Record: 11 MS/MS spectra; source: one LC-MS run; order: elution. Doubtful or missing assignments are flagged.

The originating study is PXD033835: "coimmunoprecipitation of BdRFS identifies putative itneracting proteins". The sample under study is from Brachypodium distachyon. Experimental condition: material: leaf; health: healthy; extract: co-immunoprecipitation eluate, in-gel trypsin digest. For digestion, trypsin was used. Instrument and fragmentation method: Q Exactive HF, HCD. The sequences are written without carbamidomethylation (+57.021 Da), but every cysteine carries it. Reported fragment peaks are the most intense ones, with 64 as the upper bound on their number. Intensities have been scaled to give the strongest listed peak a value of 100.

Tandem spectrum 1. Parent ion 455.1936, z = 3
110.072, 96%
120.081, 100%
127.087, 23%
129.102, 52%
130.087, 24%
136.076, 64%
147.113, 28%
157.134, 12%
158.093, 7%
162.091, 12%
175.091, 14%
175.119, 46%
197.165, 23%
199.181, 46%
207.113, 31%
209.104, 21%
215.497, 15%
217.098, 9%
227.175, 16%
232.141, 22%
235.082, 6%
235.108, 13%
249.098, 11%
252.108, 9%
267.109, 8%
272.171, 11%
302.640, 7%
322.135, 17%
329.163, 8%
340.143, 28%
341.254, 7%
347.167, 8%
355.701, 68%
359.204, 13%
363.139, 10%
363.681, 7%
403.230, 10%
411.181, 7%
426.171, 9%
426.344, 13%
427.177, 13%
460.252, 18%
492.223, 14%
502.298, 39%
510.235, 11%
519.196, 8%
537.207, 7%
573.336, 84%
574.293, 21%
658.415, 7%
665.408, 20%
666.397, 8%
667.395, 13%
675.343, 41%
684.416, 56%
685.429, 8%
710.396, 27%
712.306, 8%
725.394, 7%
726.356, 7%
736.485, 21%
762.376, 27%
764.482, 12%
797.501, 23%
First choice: EHNS[-18.0106]SPGYYDGR
Match probability: 30%
Could also be: EHNSS[-18.0106]PGYYDGR (30%); EHNSSPGYYD[-18.0106]GR (10%)
Same sequence; the site is what is uncertain.
Annotation, taking the likeliest candidate:
110.072, 96% imm H
120.081, 100% ?
127.087, 23% ?
129.102, 52% ?
130.087, 24% ?
136.076, 64% imm Y
147.113, 28% ?
157.134, 12% ?
158.093, 7% y1-NH3
162.091, 12% ?
175.091, 14% ?
175.119, 46% y1
197.165, 23% ?
199.181, 46% ?
207.113, 31% ?
209.104, 21% ?
215.497, 15% ?
217.098, 9% ?
227.175, 16% ?
232.141, 22% y2
235.082, 6% ?
235.108, 13% ?
249.098, 11% b2-H2O
252.108, 9% ?
267.109, 8% b2
272.171, 11% ?
302.640, 7% ?
322.135, 17% ?
329.163, 8% ?
340.143, 28% ?
341.254, 7% ?
347.167, 8% y3
355.701, 68% ?
359.204, 13% ?
363.139, 10% b3-H2O
363.681, 7% ?
403.230, 10% ?
411.181, 7% ?
426.171, 9% ?
426.344, 13% ?
427.177, 13% ?
460.252, 18% ?
492.223, 14% y4-H2O
502.298, 39% ?
510.235, 11% y4
519.196, 8% b5-H2O
537.207, 7% b5
573.336, 84% ?
574.293, 21% ?
658.415, 7% ?
665.408, 20% ?
666.397, 8% ?
667.395, 13% ?
675.343, 41% ?
684.416, 56% ?
685.429, 8% ?
710.396, 27% ?
712.306, 8% y6-H2O
725.394, 7% ?
726.356, 7% ?
736.485, 21% ?
762.376, 27% ?
764.482, 12% ?
797.501, 23% ?

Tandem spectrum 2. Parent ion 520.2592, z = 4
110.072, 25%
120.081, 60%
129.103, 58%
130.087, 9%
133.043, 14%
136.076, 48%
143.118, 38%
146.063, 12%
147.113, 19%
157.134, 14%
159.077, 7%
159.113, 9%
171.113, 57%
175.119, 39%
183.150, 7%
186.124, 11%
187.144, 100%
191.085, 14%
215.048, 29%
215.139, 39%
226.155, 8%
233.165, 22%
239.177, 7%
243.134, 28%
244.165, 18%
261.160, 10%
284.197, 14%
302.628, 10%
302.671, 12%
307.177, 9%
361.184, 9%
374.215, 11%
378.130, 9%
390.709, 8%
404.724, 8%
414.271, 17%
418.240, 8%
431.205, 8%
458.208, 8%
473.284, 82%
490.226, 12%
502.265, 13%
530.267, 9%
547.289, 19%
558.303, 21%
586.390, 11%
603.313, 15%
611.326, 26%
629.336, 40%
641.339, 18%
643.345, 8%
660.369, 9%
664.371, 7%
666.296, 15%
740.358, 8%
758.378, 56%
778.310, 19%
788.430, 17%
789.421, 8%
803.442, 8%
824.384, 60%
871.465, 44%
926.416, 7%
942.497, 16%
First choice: MSGGDHIHAGT[+27.9949]VVGKLEGER
Match probability: 25%
Could also be: MS[+27.9949]GGDHIHAGTVVGKLEGER (10%)
Same sequence; the site is what is uncertain.
Annotation, taking the likeliest candidate:
110.072, 25% imm H
120.081, 60% ?
129.103, 58% ?
130.087, 9% ?
133.043, 14% ?
136.076, 48% ?
143.118, 38% ?
146.063, 12% ?
147.113, 19% ?
157.134, 14% ?
159.077, 7% ?
159.113, 9% ?
171.113, 57% ?
175.119, 39% y1
183.150, 7% ?
186.124, 11% ?
187.144, 100% ?
191.085, 14% a2
215.048, 29% ?
215.139, 39% ?
226.155, 8% ?
233.165, 22% ?
239.177, 7% ?
243.134, 28% ?
244.165, 18% ?
261.160, 10% ?
284.197, 14% ?
302.628, 10% ?
302.671, 12% ?
307.177, 9% ?
361.184, 9% y3
374.215, 11% ?
378.130, 9% ?
390.709, 8% ?
404.724, 8% ?
414.271, 17% ?
418.240, 8% ?
431.205, 8% ?
458.208, 8% ?
473.284, 82% ?
490.226, 12% y4
502.265, 13% ?
530.267, 9% b16+++
547.289, 19% ?
558.303, 21% y10++
586.390, 11% ?
603.313, 15% y5
611.326, 26% ?
629.336, 40% ?
641.339, 18% ?
643.345, 8% ?
660.369, 9% ?
664.371, 7% ?
666.296, 15% ?
740.358, 8% ?
758.378, 56% ?
778.310, 19% ?
788.430, 17% y7
789.421, 8% ?
803.442, 8% ?
824.384, 60% ?
871.465, 44% ?
926.416, 7% ?
942.497, 16% ?

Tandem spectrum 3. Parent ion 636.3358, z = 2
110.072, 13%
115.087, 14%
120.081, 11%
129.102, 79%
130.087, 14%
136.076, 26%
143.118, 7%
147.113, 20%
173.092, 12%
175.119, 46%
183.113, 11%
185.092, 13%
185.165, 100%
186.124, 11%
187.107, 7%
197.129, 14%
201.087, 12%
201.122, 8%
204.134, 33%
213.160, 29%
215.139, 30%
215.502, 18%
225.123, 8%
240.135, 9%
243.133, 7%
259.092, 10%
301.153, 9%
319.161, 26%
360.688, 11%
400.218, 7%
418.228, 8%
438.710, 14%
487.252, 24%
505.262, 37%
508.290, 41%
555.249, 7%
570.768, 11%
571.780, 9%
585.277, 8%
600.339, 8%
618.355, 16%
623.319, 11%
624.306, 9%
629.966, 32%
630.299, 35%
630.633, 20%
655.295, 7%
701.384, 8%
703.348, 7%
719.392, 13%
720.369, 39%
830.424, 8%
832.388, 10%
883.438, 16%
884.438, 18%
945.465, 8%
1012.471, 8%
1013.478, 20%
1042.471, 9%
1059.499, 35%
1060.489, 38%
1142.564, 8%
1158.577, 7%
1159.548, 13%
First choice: IVD[-18.0106]NETISVDGK
Match probability: 60%
Could also be: IVDNE[-18.0106]TISVDGK (25%)
Same sequence; the site is what is uncertain.
Annotation, taking the likeliest candidate:
110.072, 13% ?
115.087, 14% ?
120.081, 11% ?
129.102, 79% y1-H2O
130.087, 14% y1-NH3
136.076, 26% ?
143.118, 7% ?
147.113, 20% y1
173.092, 12% ?
175.119, 46% ?
183.113, 11% ?
185.092, 13% ?
185.165, 100% a2
186.124, 11% y2-H2O
187.107, 7% y2-NH3
197.129, 14% ?
201.087, 12% ?
201.122, 8% ?
204.134, 33% y2
213.160, 29% b2
215.139, 30% ?
215.502, 18% ?
225.123, 8% ?
240.135, 9% ?
243.133, 7% ?
259.092, 10% ?
301.153, 9% y3-H2O
319.161, 26% y3
360.688, 11% ?
400.218, 7% y4-H2O
418.228, 8% y4
438.710, 14% ?
487.252, 24% y5-H2O
505.262, 37% y5
508.290, 41% ?
555.249, 7% ?
570.768, 11% ?
571.780, 9% ?
585.277, 8% ?
600.339, 8% y6-H2O
618.355, 16% ?
623.319, 11% ?
624.306, 9% ?
629.966, 32% ?
630.299, 35% ?
630.633, 20% ?
655.295, 7% ?
701.384, 8% y7-H2O
703.348, 7% ?
719.392, 13% y7
720.369, 39% ?
830.424, 8% y8-H2O
832.388, 10% ?
883.438, 16% ?
884.438, 18% ?
945.465, 8% ?
1012.471, 8% ?
1013.478, 20% ?
1042.471, 9% y10-NH3
1059.499, 35% y10
1060.489, 38% ?
1142.564, 8% ?
1158.577, 7% ?
1159.548, 13% ?

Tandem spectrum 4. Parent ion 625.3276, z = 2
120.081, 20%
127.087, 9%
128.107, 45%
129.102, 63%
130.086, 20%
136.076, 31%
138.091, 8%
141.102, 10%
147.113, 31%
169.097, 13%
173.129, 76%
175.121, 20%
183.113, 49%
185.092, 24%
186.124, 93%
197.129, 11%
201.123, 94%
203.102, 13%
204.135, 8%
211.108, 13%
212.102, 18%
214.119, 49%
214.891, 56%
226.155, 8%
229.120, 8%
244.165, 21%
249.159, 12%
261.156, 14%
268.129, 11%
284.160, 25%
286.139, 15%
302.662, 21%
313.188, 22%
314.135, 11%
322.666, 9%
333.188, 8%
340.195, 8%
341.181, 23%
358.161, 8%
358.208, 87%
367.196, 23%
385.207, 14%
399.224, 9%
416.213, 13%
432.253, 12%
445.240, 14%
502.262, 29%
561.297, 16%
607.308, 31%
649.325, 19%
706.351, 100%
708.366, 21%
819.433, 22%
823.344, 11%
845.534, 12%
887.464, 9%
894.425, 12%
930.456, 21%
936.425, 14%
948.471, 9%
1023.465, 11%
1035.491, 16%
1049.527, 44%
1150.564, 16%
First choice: VTTT[+27.9949]IGFGSPNK
Match probability: 90%
Formula: C55H88N14O19
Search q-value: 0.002
Order not shown by the fragments: none
Annotation:
120.081, 20% imm F
127.087, 9% ?
128.107, 45% ?
129.102, 63% y1-H2O
130.086, 20% y1-NH3
136.076, 31% ?
138.091, 8% ?
141.102, 10% ?
147.113, 31% y1
169.097, 13% ?
173.129, 76% a2
175.121, 20% ?
183.113, 49% b2-H2O
185.092, 24% internal SP
186.124, 93% ?
197.129, 11% ?
201.123, 94% b2
203.102, 13% internal TT
204.135, 8% ?
211.108, 13% ?
212.102, 18% internal PN
214.119, 49% ?
214.891, 56% ?
226.155, 8% ?
229.120, 8% ?
244.165, 21% ?
249.159, 12% ?
261.156, 14% y2
268.129, 11% ?
284.160, 25% b3-H2O
286.139, 15% ?
302.662, 21% ?
313.188, 22% ?
314.135, 11% ?
322.666, 9% ?
333.188, 8% ?
340.195, 8% y3-H2O
341.181, 23% y3-NH3
358.161, 8% ?
358.208, 87% y3
367.196, 23% ?
385.207, 14% ?
399.224, 9% ?
416.213, 13% ?
432.253, 12% ?
445.240, 14% y4
502.262, 29% y5
561.297, 16% ?
607.308, 31% ?
649.325, 19% y6
706.351, 100% y7
708.366, 21% ?
819.433, 22% y8
823.344, 11% ?
845.534, 12% ?
887.464, 9% ?
894.425, 12% ?
930.456, 21% ?
936.425, 14% ?
948.471, 9% y9
1023.465, 11% ?
1035.491, 16% ?
1049.527, 44% y10
1150.564, 16% y11

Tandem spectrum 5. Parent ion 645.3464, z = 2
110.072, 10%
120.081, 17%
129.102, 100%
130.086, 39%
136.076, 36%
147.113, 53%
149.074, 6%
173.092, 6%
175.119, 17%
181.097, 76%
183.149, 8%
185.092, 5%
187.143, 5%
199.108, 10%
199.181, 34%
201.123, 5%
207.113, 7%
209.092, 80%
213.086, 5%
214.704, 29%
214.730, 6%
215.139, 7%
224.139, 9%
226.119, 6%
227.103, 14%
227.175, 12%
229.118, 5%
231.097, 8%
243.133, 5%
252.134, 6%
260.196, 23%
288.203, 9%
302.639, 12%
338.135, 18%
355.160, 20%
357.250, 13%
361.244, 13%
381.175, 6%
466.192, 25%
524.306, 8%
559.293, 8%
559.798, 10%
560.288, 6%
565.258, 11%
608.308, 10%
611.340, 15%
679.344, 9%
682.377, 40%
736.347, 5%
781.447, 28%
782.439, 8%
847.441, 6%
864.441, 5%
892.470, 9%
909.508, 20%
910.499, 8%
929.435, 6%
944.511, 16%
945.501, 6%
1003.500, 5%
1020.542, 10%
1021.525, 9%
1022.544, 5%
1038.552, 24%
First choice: ATPE[-18.0106]QVASYTLK
Match probability: 65%
Could also be: AT[-18.0106]PEQVASYTLK (10%)
Same sequence; the site is what is uncertain.
Annotation, taking the likeliest candidate:
110.072, 10% ?
120.081, 17% ?
129.102, 100% y1-H2O
130.086, 39% y1-NH3
136.076, 36% imm Y
147.113, 53% y1
149.074, 6% ?
173.092, 6% b2
175.119, 17% ?
181.097, 76% ?
183.149, 8% ?
185.092, 5% ?
187.143, 5% ?
199.108, 10% ?
199.181, 34% ?
201.123, 5% ?
207.113, 7% ?
209.092, 80% ?
213.086, 5% ?
214.704, 29% ?
214.730, 6% ?
215.139, 7% ?
224.139, 9% ?
226.119, 6% ?
227.103, 14% ?
227.175, 12% ?
229.118, 5% ?
231.097, 8% ?
243.133, 5% ?
252.134, 6% b3-H2O
260.196, 23% y2
288.203, 9% ?
302.639, 12% ?
338.135, 18% ?
355.160, 20% ?
357.250, 13% ?
361.244, 13% y3
381.175, 6% b4
466.192, 25% ?
524.306, 8% y4
559.293, 8% y10++
559.798, 10% y10++ M+1
560.288, 6% ?
565.258, 11% ?
608.308, 10% b6
611.340, 15% y5
679.344, 9% b7
682.377, 40% y6
736.347, 5% ?
781.447, 28% y7
782.439, 8% ?
847.441, 6% ?
864.441, 5% ?
892.470, 9% y8-NH3
909.508, 20% y8
910.499, 8% ?
929.435, 6% b9
944.511, 16% ?
945.501, 6% ?
1003.500, 5% y9-NH3
1020.542, 10% y9
1021.525, 9% ?
1022.544, 5% ?
1038.552, 24% ?

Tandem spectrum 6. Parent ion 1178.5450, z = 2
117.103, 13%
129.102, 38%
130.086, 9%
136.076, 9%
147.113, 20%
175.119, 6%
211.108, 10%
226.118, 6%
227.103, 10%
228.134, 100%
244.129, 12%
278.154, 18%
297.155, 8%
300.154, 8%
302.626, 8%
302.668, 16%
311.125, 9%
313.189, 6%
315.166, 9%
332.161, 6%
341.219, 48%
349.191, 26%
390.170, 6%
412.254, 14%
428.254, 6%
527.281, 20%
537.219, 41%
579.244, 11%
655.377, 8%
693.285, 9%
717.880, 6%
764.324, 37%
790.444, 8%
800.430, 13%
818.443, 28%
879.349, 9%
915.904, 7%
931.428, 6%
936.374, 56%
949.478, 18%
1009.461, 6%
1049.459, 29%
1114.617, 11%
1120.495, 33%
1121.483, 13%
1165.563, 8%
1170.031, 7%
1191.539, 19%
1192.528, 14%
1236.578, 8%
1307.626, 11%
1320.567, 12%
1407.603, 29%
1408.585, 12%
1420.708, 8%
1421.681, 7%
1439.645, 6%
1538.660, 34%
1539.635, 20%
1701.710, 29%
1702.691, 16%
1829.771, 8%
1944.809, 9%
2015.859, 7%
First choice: VQLADKYMSEAALGDANS[+27.9949]DAMK
Match probability: 90%
Formula: C98H158N26O37S2
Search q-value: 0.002
Order not shown by the fragments: V1-Q2, S18-D19
Annotation:
117.103, 13% ?
129.102, 38% y1-H2O
130.086, 9% y1-NH3
136.076, 9% imm Y
147.113, 20% y1
175.119, 6% ?
211.108, 10% b2-NH3
226.118, 6% ?
227.103, 10% ?
228.134, 100% b2
244.129, 12% internal DK
278.154, 18% y2
297.155, 8% ?
300.154, 8% internal LAD
302.626, 8% ?
302.668, 16% ?
311.125, 9% ?
313.189, 6% internal QLA
315.166, 9% internal ADK
332.161, 6% y3-NH3
341.219, 48% b3
349.191, 26% y3
390.170, 6% ?
412.254, 14% b4
428.254, 6% ?
527.281, 20% b5
537.219, 41% ?
579.244, 11% y5
655.377, 8% b6
693.285, 9% y6
717.880, 6% ?
764.324, 37% y7
790.444, 8% a7
800.430, 13% b7-H2O
818.443, 28% b7
879.349, 9% y8
915.904, 7% ?
931.428, 6% ?
936.374, 56% y9
949.478, 18% b8
1009.461, 6% ?
1049.459, 29% y10
1114.617, 11% ?
1120.495, 33% y11
1121.483, 13% ?
1165.563, 8% b10
1170.031, 7% precursor-NH3++
1191.539, 19% y12
1192.528, 14% ?
1236.578, 8% b11
1307.626, 11% b12
1320.567, 12% y13
1407.603, 29% y14
1408.585, 12% ?
1420.708, 8% b13
1421.681, 7% ?
1439.645, 6% ?
1538.660, 34% y15
1539.635, 20% ?
1701.710, 29% y16
1702.691, 16% ?
1829.771, 8% ?
1944.809, 9% y18
2015.859, 7% y19

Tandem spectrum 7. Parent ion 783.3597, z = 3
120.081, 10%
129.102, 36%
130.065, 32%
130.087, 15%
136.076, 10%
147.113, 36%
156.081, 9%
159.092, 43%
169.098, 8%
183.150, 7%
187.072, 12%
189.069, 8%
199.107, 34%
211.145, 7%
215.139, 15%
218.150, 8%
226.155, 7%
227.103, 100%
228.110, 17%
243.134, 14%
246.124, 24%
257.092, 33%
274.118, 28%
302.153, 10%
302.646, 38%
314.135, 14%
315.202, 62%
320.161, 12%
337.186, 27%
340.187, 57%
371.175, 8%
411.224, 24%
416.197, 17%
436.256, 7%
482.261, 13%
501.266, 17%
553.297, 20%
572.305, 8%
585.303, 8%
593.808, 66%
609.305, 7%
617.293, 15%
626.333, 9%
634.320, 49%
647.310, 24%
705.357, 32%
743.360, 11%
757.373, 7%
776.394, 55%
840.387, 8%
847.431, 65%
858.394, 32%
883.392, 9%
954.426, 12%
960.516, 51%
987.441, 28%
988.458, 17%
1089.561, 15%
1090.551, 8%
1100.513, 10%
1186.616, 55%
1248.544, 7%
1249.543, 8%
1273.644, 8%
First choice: MGINPIMM[+15.9949]SAGELES[+27.9949]GNAGEPAK
Match probability: 80%
Could also be: MGINPIM[+15.9949]MSAGELES[+27.9949]GNAGEPAK (5%)
Same sequence; the site is what is uncertain.
Annotation, taking the likeliest candidate:
120.081, 10% ?
129.102, 36% y1-H2O
130.065, 32% ?
130.087, 15% y1-NH3
136.076, 10% ?
147.113, 36% y1
156.081, 9% ?
159.092, 43% ?
169.098, 8% ?
183.150, 7% ?
187.072, 12% ?
189.069, 8% b2
199.107, 34% ?
211.145, 7% ?
215.139, 15% ?
218.150, 8% y2
226.155, 7% ?
227.103, 100% ?
228.110, 17% ?
243.134, 14% ?
246.124, 24% ?
257.092, 33% ?
274.118, 28% ?
302.153, 10% b3
302.646, 38% ?
314.135, 14% ?
315.202, 62% y3
320.161, 12% ?
337.186, 27% ?
340.187, 57% ?
371.175, 8% ?
411.224, 24% ?
416.197, 17% b4
436.256, 7% ?
482.261, 13% ?
501.266, 17% y5
553.297, 20% ?
572.305, 8% y6
585.303, 8% ?
593.808, 66% ?
609.305, 7% b6-NH3
617.293, 15% ?
626.333, 9% b6
634.320, 49% ?
647.310, 24% ?
705.357, 32% ?
743.360, 11% ?
757.373, 7% b7
776.394, 55% ?
840.387, 8% y9-H2O
847.431, 65% ?
858.394, 32% y9
883.392, 9% ?
954.426, 12% ?
960.516, 51% ?
987.441, 28% y10
988.458, 17% ?
1089.561, 15% ?
1090.551, 8% ?
1100.513, 10% y11
1186.616, 55% ?
1248.544, 7% b12
1249.543, 8% b12 M+1
1273.644, 8% ?

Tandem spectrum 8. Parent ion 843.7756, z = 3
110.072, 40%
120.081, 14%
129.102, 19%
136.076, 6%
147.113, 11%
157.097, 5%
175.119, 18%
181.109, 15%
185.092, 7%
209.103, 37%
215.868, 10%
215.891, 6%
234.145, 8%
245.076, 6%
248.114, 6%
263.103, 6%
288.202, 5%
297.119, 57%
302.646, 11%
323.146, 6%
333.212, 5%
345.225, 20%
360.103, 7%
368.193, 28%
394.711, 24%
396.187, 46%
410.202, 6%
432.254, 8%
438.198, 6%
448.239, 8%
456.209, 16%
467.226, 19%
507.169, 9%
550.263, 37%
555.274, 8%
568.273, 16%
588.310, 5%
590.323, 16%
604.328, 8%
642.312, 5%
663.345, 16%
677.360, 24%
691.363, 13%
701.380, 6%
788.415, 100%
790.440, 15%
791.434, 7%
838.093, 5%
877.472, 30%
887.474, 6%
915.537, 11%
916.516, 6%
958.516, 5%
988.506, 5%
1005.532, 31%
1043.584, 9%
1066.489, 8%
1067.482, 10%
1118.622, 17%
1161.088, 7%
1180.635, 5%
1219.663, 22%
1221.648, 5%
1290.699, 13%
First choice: HAGGPWELGLTETHQTLIQN[+0.9840]GLR
Match probability: 85%
Formula: C111H173N33O35
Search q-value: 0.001
Order not shown by the fragments: H1-A2, P5-T13, T16-I18, Q19-N20
Annotation:
110.072, 40% imm H
120.081, 14% ?
129.102, 19% ?
136.076, 6% ?
147.113, 11% ?
157.097, 5% ?
175.119, 18% y1
181.109, 15% a2
185.092, 7% ?
209.103, 37% b2
215.868, 10% ?
215.891, 6% ?
234.145, 8% ?
245.076, 6% ?
248.114, 6% b3-H2O
263.103, 6% ?
288.202, 5% y2
297.119, 57% ?
302.646, 11% ?
323.146, 6% b4
333.212, 5% ?
345.225, 20% y3
360.103, 7% ?
368.193, 28% ?
394.711, 24% ?
396.187, 46% ?
410.202, 6% ?
432.254, 8% ?
438.198, 6% ?
448.239, 8% ?
456.209, 16% ?
467.226, 19% ?
507.169, 9% ?
550.263, 37% ?
555.274, 8% ?
568.273, 16% ?
588.310, 5% y5
590.323, 16% ?
604.328, 8% ?
642.312, 5% ?
663.345, 16% ?
677.360, 24% ?
691.363, 13% ?
701.380, 6% ?
788.415, 100% ?
790.440, 15% ?
791.434, 7% ?
838.093, 5% precursor-NH3+++
877.472, 30% ?
887.474, 6% ?
915.537, 11% y8
916.516, 6% ?
958.516, 5% ?
988.506, 5% ?
1005.532, 31% ?
1043.584, 9% y9
1066.489, 8% ?
1067.482, 10% ?
1118.622, 17% ?
1161.088, 7% y21++
1180.635, 5% y10
1219.663, 22% ?
1221.648, 5% ?
1290.699, 13% ?

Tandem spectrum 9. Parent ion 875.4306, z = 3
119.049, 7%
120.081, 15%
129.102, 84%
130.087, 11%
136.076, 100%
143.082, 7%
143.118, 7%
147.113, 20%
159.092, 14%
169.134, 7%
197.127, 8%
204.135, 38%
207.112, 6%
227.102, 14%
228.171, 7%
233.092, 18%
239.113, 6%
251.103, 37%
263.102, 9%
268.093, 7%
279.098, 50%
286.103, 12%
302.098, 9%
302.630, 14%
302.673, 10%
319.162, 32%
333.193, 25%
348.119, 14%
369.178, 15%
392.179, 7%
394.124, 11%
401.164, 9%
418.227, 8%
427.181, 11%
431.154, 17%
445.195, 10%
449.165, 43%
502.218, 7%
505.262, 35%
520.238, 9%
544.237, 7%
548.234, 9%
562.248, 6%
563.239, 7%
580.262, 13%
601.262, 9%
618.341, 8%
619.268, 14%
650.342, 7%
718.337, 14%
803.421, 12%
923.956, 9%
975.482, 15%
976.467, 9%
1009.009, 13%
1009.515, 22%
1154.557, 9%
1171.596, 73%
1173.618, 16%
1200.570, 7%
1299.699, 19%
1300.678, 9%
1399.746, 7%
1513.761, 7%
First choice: no reliable match

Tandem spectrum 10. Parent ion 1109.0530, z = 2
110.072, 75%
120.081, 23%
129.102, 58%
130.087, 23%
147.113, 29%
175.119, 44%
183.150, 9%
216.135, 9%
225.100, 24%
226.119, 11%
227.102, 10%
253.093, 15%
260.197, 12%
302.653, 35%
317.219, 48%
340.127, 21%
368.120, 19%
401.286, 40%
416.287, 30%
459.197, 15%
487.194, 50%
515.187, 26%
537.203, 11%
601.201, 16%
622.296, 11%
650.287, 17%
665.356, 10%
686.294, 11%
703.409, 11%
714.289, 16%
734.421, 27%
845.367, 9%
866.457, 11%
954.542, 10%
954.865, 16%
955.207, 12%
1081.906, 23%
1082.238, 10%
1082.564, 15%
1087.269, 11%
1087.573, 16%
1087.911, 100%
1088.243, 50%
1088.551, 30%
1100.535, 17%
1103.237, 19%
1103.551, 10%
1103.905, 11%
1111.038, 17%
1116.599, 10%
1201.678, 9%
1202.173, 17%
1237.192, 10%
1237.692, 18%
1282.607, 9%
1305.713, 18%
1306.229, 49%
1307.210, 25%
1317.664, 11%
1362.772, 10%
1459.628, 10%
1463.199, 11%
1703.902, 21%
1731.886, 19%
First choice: HSDFPGS[+27.9949]NNGTGLFQTIVGLK
Match probability: 15%
Could also be: HS[+27.9949]DFPGSNNGTGLFQTIVGLK (10%); HSDFPGSNNGT[+27.9949]GLFQTIVGLK (10%)
Same sequence; the site is what is uncertain.
Annotation, taking the likeliest candidate:
110.072, 75% imm H
120.081, 23% imm F
129.102, 58% y1-H2O
130.087, 23% y1-NH3
147.113, 29% y1
175.119, 44% ?
183.150, 9% ?
216.135, 9% ?
225.100, 24% b2
226.119, 11% ?
227.102, 10% ?
253.093, 15% ?
260.197, 12% y2
302.653, 35% ?
317.219, 48% y3
340.127, 21% b3
368.120, 19% ?
401.286, 40% ?
416.287, 30% y4
459.197, 15% a4
487.194, 50% b4
515.187, 26% ?
537.203, 11% ?
601.201, 16% ?
622.296, 11% ?
650.287, 17% ?
665.356, 10% ?
686.294, 11% ?
703.409, 11% ?
714.289, 16% ?
734.421, 27% ?
845.367, 9% ?
866.457, 11% ?
954.542, 10% ?
954.865, 16% ?
955.207, 12% ?
1081.906, 23% ?
1082.238, 10% ?
1082.564, 15% ?
1087.269, 11% ?
1087.573, 16% ?
1087.911, 100% ?
1088.243, 50% ?
1088.551, 30% ?
1100.535, 17% precursor-NH3++
1103.237, 19% ?
1103.551, 10% ?
1103.905, 11% ?
1111.038, 17% ?
1116.599, 10% ?
1201.678, 9% ?
1202.173, 17% ?
1237.192, 10% ?
1237.692, 18% ?
1282.607, 9% ?
1305.713, 18% ?
1306.229, 49% ?
1307.210, 25% ?
1317.664, 11% ?
1362.772, 10% ?
1459.628, 10% b14
1463.199, 11% ?
1703.902, 21% ?
1731.886, 19% ?

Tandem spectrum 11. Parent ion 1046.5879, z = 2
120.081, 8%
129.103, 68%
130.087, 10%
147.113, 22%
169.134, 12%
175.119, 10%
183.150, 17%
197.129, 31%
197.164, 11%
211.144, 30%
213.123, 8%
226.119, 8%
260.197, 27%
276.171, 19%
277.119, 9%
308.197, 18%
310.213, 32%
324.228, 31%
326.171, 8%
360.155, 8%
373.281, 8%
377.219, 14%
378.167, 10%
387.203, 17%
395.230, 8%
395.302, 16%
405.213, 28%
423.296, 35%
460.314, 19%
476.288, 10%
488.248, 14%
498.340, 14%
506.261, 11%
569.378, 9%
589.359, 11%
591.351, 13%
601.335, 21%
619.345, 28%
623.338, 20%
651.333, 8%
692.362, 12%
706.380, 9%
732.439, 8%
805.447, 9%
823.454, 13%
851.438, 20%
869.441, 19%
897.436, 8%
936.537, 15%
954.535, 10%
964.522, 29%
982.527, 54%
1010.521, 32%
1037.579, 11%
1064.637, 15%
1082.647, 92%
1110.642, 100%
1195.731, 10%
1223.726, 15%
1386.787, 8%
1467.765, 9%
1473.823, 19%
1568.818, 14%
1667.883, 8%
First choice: KFETLSYLPPLS[+27.9949]VESLLK
Match probability: 80%
Annotation:
120.081, 8% imm F
129.103, 68% y1-H2O
130.087, 10% y1-NH3
147.113, 22% y1
169.134, 12% ?
175.119, 10% ?
183.150, 17% internal LP-CO
197.129, 31% ?
197.164, 11% ?
211.144, 30% internal LP
213.123, 8% ?
226.119, 8% ?
260.197, 27% y2
276.171, 19% b2
277.119, 9% internal FE
308.197, 18% internal LPP
310.213, 32% ?
324.228, 31% ?
326.171, 8% internal PLS[+27.9949]
360.155, 8% internal FET-H2O
373.281, 8% y3
377.219, 14% a3
378.167, 10% internal FET
387.203, 17% b3-H2O
395.230, 8% ?
395.302, 16% ?
405.213, 28% b3
423.296, 35% ?
460.314, 19% y4
476.288, 10% ?
488.248, 14% b4-H2O
498.340, 14% ?
506.261, 11% b4
569.378, 9% ?
589.359, 11% y5
591.351, 13% a5
601.335, 21% b5-H2O
619.345, 28% b5
623.338, 20% ?
651.333, 8% internal PPLS[+27.9949]VE
692.362, 12% ?
706.380, 9% b6
732.439, 8% ?
805.447, 9% ?
823.454, 13% ?
851.438, 20% b7-H2O
869.441, 19% b7
897.436, 8% ?
936.537, 15% ?
954.535, 10% a8
964.522, 29% b8-H2O
982.527, 54% b8
1010.521, 32% ?
1037.579, 11% precursor-H2O++
1064.637, 15% ?
1082.647, 92% ?
1110.642, 100% y10
1195.731, 10% ?
1223.726, 15% y11
1386.787, 8% y12
1467.765, 9% ?
1473.823, 19% y13
1568.818, 14% ?
1667.883, 8% ?